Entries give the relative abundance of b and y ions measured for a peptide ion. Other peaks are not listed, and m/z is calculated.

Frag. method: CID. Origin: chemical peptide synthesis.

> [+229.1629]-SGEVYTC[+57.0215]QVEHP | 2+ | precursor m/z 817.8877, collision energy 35
253.13 → 0.01 [y2]
503.27 → 0.05 [b3]
602.33 → 0.06 [b4]
659.79 → 0.01 [y11^2]
760.36 → 1.00 [b11^2]
765.40 → 0.12 [b5]
769.33 → 0.27 [y6]
866.45 → 0.07 [b6]
1026.48 → 0.04 [b7]
1033.44 → 0.02 [y8]
1132.51 → 0.01 [y9]
1154.53 → 0.07 [b8]
1253.60 → 0.13 [b9]
1382.65 → 0.35 [b10]

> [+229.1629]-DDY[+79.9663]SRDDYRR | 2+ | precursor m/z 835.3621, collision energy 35
345.20 → 0.52 [b1]
362.67 → 0.01 [y5^2]
460.22 → 0.83 [b2]
484.24 → 0.01 [y7^2]
494.28 → 0.85 [y3]
531.21 → 0.03 [b6^2]
588.72 → 0.05 [b7^2]
605.75 → 0.24 [y8^2]
609.31 → 0.86 [y4]
663.27 → 0.66 [y9^2]
670.26 → 0.07 [b8^2]
703.25 → 0.09 [b3]
724.34 → 0.12 [y5]
748.31 → 0.36 [b9^2]
790.29 → 0.12 [b4]
880.44 → 0.03 [y6]
946.39 → 0.14 [b5]
967.47 → 0.03 [y7]
1061.41 → 0.94 [b6]
1176.44 → 1.00 [b7]
1210.50 → 0.46 [y8]
1325.53 → 0.36 [y9]
1339.50 → 0.04 [b8]
1495.61 → 0.25 [b9]

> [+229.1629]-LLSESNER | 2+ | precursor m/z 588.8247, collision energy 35
175.12 → 0.16 [y1]
304.16 → 0.06 [y2]
343.25 → 0.53 [b1]
417.70 → 0.02 [y7^2]
418.20 → 0.04 [y3]
456.34 → 0.47 [b2]
505.24 → 0.94 [y4]
543.37 → 0.35 [b3]
634.28 → 0.10 [y5]
672.41 → 1.00 [b4]
721.31 → 0.45 [y6]
759.45 → 0.25 [b5]
834.40 → 0.86 [y7]
873.49 → 0.31 [b6]
1002.53 → 0.76 [b7]

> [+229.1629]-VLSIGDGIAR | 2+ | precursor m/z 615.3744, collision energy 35
175.12 → 0.01 [y1]
329.24 → 0.20 [b1]
416.26 → 1.00 [y4]
442.32 → 0.13 [b2]
529.35 → 0.10 [b3]
531.29 → 0.02 [y5]
588.31 → 0.09 [y6]
642.44 → 0.07 [b4]
699.46 → 0.03 [b5]
701.39 → 0.06 [y7]
788.43 → 0.16 [y8]
814.49 → 0.91 [b6]
871.51 → 0.12 [b7]
901.51 → 0.28 [y9]
984.59 → 0.09 [b8]
1055.63 → 0.09 [b9]

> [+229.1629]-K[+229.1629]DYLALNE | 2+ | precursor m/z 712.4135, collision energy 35
262.10 → 0.04 [y2]
375.19 → 0.02 [y3]
446.22 → 0.01 [y4]
489.80 → 0.30 [b4^2]
525.32 → 0.70 [b5^2]
559.31 → 0.02 [y5]
581.87 → 0.59 [b6^2]
587.43 → 0.08 [b1]
638.89 → 1.00 [b7^2]
702.46 → 0.16 [b2]
722.37 → 0.02 [y6]
837.40 → 0.01 [y7]
865.52 → 0.04 [b3]
978.60 → 0.08 [b4]
1049.64 → 0.11 [b5]
1162.72 → 0.09 [b6]

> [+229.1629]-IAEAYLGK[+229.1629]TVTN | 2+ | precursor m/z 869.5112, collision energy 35
343.25 → 0.48 [b1]
414.29 → 0.40 [b2]
543.33 → 1.00 [b3]
703.43 → 0.54 [b9^2]
791.48 → 0.16 [y5]
803.48 → 0.10 [b11^2]
848.50 → 0.04 [y6]
1195.69 → 0.74 [y9]
1324.73 → 0.36 [y10]
1395.77 → 0.82 [y11]

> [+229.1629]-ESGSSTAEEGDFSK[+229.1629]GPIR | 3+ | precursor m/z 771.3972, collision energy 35
359.21 → 0.06 [b1]
385.26 → 0.02 [y3]
400.27 → 0.02 [y5^2]
442.28 → 0.07 [y4]
443.79 → 0.05 [y6^2]
446.24 → 0.04 [b2]
503.27 → 0.02 [b3]
517.32 → 1.00 [y7^2]
574.83 → 0.05 [y8^2]
590.30 → 0.04 [b4]
603.35 → 0.38 [y9^2]
667.87 → 0.32 [y10^2]
677.33 → 0.05 [b5]
732.39 → 0.05 [y11^2]
778.38 → 0.04 [b6]
799.54 → 0.02 [y5]
818.43 → 0.03 [y13^2]
849.42 → 0.09 [b7]
861.95 → 0.05 [y14^2]
886.57 → 0.03 [y6]
905.46 → 0.05 [y15^2]
933.97 → 0.08 [y16^2]
935.96 → 0.15 [b14^2]
964.47 → 0.12 [b15^2]
977.49 → 0.23 [y17^2]
978.46 → 0.29 [b8]
1012.99 → 0.03 [b16^2]
1033.64 → 0.10 [y7]
1069.54 → 0.32 [b17^2]
1107.50 → 0.13 [b9]
1148.66 → 0.01 [y8]
1164.52 → 0.01 [b10]
1205.68 → 0.04 [y9]
1279.55 → 0.40 [b11]
1334.73 → 0.02 [y10]
1426.62 → 0.02 [b12]
1463.77 → 0.01 [y11]

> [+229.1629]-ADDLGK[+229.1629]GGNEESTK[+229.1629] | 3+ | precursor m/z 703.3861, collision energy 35
301.21 → 0.06 [b1]
376.28 → 0.12 [y1]
416.23 → 0.25 [b2]
477.32 → 0.05 [y2]
529.82 → 0.16 [b6^2]
531.26 → 0.61 [b3]
558.33 → 0.05 [b7^2]
564.36 → 0.20 [y3]
586.84 → 0.08 [b8^2]
644.35 → 0.18 [b4]
693.40 → 0.31 [y4]
708.38 → 0.02 [b10^2]
732.91 → 0.15 [y10^2]
772.90 → 0.23 [b11^2]
789.45 → 1.00 [y11^2]
816.42 → 0.06 [b12^2]
822.44 → 0.07 [y5]
846.96 → 0.45 [y12^2]
866.94 → 0.06 [b13^2]
904.48 → 0.14 [y13^2]
936.48 → 0.04 [y6]
993.51 → 0.05 [y7]
1050.53 → 0.10 [y8]

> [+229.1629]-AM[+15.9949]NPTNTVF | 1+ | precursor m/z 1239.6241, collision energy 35
448.24 → 0.04 [b2]
562.29 → 0.16 [b3]
659.34 → 0.01 [b4]
678.35 → 0.04 [y6]
760.39 → 0.07 [b5]
792.39 → 0.03 [y7]
874.43 → 0.23 [b6]
939.42 → 0.02 [y8]
975.48 → 0.45 [b7]
1074.55 → 1.00 [b8]

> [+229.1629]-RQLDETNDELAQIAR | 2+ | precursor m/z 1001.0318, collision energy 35
359.24 → 0.02 [y3]
386.27 → 0.06 [b1]
487.30 → 0.02 [y4]
514.33 → 0.03 [b2]
515.27 → 0.02 [y9^2]
543.79 → 0.02 [b7^2]
558.34 → 0.02 [y5]
601.30 → 0.10 [b8^2]
627.41 → 0.06 [b3]
665.83 → 0.06 [b9^2]
671.42 → 0.17 [y6]
722.37 → 0.04 [b10^2]
742.44 → 1.00 [b4]
744.37 → 0.03 [y13^2]
757.89 → 0.08 [b11^2]
800.46 → 0.71 [y7]
808.40 → 0.02 [y14^2]
821.92 → 0.16 [b12^2]
871.48 → 0.09 [b5]
878.46 → 0.07 [b13^2]
913.98 → 0.10 [b14^2]
915.49 → 0.08 [y8]
972.53 → 0.04 [b6]
1029.53 → 0.03 [y9]
1086.57 → 0.04 [b7]
1130.58 → 0.18 [y10]
1201.60 → 0.59 [b8]
1259.62 → 0.81 [y11]
1330.64 → 0.07 [b9]
1374.65 → 0.06 [y12]
1443.73 → 0.02 [b10]
1487.73 → 0.04 [y13]
1514.76 → 0.04 [b11]
1615.79 → 0.04 [y14]
1642.82 → 0.03 [b12]
1826.94 → 0.06 [b14]